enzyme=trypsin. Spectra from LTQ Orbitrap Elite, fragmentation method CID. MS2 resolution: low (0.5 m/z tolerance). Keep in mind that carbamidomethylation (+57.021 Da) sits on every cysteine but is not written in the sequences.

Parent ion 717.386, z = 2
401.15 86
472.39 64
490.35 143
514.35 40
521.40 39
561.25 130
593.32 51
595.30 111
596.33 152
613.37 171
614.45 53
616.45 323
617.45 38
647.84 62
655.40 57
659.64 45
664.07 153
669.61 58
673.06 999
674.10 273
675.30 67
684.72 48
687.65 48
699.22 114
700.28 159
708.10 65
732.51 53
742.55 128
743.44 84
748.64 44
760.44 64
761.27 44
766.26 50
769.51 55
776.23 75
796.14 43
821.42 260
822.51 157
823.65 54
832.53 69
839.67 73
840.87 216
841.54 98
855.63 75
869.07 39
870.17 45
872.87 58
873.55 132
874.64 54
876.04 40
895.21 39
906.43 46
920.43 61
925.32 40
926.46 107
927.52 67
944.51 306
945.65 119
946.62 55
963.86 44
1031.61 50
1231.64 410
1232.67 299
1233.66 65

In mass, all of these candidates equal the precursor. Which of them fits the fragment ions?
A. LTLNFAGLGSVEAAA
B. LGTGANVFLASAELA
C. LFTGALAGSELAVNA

B
Looking at matched b and y ions, we get 0 for A, 12 for B and 5 for C.

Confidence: almost certain
Annotated peaks:
y5	490.35
b6	514.35
y6	561.25
b7-H2O	595.30
b7-NH3	596.33
b7	613.37
b7 isotope	614.45
b8	760.44
y8	821.42
y8 isotope	822.51
b9	873.55
b9 isotope	874.64
y9	920.43
b10-H2O	926.46
b10	944.51
b10 isotope	945.65
b11	1031.61
b13	1231.64
b13 isotope	1232.67